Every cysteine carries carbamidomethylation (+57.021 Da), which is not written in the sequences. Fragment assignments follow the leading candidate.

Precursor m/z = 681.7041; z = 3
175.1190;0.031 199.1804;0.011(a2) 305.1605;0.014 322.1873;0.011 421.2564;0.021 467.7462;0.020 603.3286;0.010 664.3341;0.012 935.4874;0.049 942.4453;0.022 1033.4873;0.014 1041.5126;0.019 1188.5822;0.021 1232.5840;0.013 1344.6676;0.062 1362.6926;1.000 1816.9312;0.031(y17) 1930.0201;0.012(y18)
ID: ILGSGIHNSEVVQGMVFKK
Assignment confidence: 60%

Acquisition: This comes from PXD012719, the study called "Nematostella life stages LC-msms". The sample comes from Nematostella vectensis. Protease used: trypsin. Instrument | Q Exactive. Fragment peaks have been charge-reduced to 1+ wherever their charge could be determined.